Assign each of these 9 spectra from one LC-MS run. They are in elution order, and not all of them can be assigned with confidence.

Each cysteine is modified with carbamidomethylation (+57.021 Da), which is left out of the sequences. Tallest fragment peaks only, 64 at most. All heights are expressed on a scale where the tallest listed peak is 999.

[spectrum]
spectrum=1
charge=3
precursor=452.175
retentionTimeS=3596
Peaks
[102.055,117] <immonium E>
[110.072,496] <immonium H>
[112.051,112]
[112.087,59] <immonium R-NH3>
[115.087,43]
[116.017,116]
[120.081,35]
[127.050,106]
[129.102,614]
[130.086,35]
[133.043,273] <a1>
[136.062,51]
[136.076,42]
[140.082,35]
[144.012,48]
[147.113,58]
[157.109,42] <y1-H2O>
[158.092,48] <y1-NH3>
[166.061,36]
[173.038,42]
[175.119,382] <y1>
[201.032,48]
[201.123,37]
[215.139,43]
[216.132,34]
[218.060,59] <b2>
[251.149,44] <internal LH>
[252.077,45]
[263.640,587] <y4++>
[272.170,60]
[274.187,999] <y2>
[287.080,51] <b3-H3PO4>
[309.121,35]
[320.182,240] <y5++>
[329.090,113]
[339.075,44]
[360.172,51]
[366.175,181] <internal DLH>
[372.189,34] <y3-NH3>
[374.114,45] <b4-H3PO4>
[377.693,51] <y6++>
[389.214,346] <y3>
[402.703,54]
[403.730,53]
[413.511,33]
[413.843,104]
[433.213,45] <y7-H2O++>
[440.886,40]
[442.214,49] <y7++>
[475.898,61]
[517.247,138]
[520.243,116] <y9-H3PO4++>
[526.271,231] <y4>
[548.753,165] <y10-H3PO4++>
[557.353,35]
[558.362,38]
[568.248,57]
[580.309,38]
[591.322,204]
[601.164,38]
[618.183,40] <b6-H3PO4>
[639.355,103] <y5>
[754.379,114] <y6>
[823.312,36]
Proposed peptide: CGS[Phospho]SEDLHDVR
Confidence in the match: 0.80
Competing matches: CGSS[Phospho]EDLHDVR 0.20

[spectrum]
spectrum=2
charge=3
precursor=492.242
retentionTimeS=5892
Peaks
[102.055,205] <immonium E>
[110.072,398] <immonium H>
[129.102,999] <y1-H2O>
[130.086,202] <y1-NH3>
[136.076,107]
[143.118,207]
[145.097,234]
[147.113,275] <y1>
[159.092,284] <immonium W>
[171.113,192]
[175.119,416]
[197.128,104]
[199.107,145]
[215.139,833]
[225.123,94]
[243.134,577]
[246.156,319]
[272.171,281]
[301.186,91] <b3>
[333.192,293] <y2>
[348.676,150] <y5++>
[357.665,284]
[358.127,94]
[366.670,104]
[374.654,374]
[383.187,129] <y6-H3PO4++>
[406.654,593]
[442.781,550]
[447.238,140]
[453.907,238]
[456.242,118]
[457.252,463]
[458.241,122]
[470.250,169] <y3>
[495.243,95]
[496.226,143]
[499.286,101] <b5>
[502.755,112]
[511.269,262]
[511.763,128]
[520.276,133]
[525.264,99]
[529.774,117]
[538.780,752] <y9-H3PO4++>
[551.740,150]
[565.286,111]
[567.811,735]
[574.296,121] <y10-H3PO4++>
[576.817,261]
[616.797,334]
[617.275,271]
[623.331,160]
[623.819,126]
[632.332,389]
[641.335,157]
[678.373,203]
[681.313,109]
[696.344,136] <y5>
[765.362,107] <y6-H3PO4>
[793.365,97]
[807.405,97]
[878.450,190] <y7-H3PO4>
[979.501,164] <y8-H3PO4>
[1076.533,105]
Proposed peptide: KTAPTLS[Phospho]PEHWK
Confidence in the match: 0.98
Order taken from the database: K1-A3, P4-T5, L6-S7, P8-E9

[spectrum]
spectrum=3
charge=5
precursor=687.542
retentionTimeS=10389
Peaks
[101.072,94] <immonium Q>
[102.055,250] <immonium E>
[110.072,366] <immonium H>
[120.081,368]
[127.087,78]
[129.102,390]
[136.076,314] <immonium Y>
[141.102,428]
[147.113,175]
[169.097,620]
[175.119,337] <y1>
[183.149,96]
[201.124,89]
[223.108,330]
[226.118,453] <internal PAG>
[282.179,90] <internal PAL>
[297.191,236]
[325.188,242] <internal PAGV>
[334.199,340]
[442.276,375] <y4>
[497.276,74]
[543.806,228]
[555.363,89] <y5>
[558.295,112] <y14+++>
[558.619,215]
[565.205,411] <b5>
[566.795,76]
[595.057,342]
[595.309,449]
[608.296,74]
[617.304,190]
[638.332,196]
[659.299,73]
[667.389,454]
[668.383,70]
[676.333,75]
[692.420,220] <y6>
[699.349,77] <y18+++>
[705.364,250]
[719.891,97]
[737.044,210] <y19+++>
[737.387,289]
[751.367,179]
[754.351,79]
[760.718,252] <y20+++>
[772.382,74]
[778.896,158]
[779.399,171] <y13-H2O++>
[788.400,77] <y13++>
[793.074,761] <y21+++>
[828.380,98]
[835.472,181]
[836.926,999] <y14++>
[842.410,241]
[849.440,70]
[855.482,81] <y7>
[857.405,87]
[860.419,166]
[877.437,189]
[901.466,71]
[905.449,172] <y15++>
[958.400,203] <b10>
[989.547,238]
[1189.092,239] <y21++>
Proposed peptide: AST[Phospho]PQPAPAGVPALASQHPPEEEVHYHLPVAR
Confidence in the match: 0.65
Competing matches: AS[Phospho]TPQPAPAGVPALASQHPPEEEVHYHLPVAR 0.25

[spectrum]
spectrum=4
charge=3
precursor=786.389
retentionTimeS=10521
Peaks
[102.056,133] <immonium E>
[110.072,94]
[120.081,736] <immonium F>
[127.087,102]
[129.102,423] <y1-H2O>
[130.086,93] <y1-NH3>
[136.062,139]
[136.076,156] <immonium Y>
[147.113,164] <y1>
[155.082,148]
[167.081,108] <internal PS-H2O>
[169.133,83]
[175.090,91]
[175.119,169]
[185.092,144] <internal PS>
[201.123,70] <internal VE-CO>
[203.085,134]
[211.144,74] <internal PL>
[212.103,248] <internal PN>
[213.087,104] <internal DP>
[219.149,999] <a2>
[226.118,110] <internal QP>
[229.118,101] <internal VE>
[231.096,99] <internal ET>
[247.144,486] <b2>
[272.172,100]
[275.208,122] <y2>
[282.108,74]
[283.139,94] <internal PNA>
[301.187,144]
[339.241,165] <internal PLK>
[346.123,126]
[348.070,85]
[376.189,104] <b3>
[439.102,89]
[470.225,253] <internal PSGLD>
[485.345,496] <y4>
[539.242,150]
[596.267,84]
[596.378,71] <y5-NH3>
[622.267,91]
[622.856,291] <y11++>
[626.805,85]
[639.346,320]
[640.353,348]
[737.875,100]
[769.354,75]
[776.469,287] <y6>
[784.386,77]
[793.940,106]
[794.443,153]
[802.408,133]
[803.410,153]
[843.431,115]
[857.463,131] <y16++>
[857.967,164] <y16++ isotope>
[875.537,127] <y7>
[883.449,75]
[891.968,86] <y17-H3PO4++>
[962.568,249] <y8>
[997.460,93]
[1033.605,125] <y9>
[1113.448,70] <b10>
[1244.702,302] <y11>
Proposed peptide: FVETS[Phospho]PSGLDPNASVYQPLKK
Confidence in the match: 0.95
Order taken from the database: F1-V2, T4-S5, P6-D10, P11-N12, Y16-Q17, P18-L19

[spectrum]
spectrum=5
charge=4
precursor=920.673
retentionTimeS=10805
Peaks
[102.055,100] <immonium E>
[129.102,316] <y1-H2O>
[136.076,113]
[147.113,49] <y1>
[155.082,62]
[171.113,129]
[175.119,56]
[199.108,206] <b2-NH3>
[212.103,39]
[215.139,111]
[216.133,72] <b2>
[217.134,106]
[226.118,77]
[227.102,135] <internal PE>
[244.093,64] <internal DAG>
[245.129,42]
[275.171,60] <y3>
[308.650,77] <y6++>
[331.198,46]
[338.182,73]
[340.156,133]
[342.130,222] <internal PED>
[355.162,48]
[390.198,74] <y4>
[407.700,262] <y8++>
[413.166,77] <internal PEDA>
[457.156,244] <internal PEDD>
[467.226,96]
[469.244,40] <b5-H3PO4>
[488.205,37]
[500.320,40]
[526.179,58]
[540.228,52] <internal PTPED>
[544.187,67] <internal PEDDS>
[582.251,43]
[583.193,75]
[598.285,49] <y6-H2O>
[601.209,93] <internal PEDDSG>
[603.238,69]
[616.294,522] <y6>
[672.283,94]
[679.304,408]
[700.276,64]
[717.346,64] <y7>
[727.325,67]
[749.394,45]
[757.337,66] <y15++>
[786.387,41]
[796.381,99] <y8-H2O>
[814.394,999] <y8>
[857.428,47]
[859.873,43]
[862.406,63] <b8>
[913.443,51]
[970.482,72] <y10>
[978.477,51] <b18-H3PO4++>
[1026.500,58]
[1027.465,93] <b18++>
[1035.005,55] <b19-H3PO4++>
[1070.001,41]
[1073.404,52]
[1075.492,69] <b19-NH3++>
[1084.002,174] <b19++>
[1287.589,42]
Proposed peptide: SKPSS[Phospho]PVVSEKEFNLDDNIPEDDSGVPTPEDAGK
Confidence in the match: 0.65
Competing matches: SKPS[Phospho]SPVVSEKEFNLDDNIPEDDSGVPTPEDAGK 0.20

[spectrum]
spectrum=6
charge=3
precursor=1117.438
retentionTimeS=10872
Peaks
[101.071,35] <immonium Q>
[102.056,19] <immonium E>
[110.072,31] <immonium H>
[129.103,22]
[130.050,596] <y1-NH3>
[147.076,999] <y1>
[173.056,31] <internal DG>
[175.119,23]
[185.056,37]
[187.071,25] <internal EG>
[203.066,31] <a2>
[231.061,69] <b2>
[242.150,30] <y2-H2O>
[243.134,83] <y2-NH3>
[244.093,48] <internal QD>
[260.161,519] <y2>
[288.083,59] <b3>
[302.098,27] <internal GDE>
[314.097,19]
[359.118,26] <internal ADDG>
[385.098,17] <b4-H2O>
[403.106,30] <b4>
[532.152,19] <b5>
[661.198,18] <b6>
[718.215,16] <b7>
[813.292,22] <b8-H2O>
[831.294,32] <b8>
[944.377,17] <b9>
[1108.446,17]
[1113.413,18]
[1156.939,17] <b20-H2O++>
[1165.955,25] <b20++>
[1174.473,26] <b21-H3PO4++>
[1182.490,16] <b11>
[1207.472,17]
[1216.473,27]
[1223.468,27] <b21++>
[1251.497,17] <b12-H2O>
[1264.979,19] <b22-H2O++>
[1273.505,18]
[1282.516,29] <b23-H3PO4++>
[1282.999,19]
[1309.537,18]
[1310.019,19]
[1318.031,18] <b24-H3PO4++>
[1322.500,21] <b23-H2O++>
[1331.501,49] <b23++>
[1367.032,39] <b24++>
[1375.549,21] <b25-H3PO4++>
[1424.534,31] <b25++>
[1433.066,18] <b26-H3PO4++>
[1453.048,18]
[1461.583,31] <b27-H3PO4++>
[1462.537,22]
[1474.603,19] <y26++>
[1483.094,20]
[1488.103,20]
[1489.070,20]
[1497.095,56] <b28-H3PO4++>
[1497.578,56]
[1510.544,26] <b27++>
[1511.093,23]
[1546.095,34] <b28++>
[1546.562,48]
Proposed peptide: DDGDEEGLLTHSEEELEHS[Phospho]QDTDADDGALQ
Confidence in the match: 0.55
Competing matches: DDGDEEGLLTHS[Phospho]EEELEHSQDTDADDGALQ 0.40

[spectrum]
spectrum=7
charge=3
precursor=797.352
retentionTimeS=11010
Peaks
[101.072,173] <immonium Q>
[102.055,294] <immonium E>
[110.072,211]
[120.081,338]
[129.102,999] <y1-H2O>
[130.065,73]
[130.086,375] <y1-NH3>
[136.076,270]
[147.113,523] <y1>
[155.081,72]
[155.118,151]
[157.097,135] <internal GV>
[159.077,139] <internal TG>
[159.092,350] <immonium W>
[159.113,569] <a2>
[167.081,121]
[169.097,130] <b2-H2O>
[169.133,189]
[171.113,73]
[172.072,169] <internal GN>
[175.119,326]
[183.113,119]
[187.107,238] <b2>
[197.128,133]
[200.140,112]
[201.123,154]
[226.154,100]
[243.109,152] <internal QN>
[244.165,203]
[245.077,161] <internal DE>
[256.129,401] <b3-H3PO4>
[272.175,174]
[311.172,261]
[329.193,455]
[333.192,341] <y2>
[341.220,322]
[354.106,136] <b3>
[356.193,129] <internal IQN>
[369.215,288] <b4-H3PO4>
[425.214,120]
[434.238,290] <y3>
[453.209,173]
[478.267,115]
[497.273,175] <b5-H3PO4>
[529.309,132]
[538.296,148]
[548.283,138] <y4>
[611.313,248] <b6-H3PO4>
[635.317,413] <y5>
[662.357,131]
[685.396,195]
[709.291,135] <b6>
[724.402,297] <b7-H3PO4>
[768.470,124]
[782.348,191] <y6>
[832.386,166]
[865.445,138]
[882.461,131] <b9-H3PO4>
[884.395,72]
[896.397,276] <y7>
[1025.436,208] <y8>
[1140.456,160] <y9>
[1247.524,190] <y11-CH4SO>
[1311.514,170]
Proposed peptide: SVS[Phospho]IQNITGVGNDENM[Oxidation]SNTWK
Confidence in the match: 0.80
Competing matches: S[Phospho]VSIQNITGVGNDENM[Oxidation]SNTWK 0.15

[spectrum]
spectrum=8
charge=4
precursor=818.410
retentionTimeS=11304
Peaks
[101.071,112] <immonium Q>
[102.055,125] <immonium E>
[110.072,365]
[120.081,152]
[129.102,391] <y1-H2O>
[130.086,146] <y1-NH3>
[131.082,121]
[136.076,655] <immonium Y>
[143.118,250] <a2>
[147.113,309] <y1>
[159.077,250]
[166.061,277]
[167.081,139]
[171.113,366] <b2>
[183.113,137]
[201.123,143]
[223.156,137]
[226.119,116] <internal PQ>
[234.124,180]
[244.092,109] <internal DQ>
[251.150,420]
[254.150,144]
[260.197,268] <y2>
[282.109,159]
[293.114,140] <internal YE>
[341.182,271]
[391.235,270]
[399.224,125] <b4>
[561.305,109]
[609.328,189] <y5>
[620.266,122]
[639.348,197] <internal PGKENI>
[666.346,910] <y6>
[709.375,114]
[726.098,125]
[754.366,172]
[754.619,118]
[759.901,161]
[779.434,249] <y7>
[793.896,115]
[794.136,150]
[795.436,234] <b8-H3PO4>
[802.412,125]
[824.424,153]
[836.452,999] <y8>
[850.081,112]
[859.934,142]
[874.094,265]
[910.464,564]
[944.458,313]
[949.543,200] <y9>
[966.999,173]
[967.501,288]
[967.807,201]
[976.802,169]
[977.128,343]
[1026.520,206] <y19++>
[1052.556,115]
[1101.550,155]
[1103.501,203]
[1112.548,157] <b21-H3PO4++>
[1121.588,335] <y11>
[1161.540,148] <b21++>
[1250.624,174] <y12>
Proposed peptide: LGLDQKAS[Phospho]PQTPGKENIYEGDLGLGGYELK
Confidence in the match: 0.75
Competing matches: LGLDQKASPQT[Phospho]PGKENIYEGDLGLGGYELK 0.10

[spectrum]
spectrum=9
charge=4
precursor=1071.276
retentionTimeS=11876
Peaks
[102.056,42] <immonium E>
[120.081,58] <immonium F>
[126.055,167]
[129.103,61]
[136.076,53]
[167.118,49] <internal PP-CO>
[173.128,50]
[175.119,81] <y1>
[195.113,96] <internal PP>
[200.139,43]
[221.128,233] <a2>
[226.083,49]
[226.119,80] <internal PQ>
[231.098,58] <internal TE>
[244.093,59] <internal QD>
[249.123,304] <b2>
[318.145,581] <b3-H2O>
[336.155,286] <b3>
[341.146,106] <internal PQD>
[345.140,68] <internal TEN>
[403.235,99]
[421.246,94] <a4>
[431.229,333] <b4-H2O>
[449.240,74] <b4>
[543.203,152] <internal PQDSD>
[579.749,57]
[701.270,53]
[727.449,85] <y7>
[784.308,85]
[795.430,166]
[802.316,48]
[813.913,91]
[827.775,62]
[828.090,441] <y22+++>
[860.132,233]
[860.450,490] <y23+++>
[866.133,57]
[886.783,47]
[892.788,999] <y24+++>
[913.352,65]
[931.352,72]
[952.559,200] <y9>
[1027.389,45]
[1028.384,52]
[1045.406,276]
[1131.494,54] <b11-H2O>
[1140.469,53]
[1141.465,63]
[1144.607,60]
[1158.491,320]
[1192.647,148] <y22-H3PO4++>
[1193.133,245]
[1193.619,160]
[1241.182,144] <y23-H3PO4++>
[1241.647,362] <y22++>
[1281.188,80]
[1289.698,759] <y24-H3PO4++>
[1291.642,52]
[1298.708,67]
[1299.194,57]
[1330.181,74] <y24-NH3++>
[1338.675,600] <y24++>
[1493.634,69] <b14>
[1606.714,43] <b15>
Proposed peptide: TFSIPQDSDSATENIPPPPVSNLEVNQERS[Phospho]PQPAAVLTR
Confidence in the match: 0.50
Competing matches: TFSIPQDSDSATENIPPPPVS[Phospho]NLEVNQERSPQPAAVLTR 0.40

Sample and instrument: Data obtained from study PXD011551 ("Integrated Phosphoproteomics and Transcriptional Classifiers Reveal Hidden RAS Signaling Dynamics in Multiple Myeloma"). The material is from Homo sapiens. Digestion protease: trypsin. Peptides were fragmented with HCD and the spectra were recorded on Q Exactive Plus.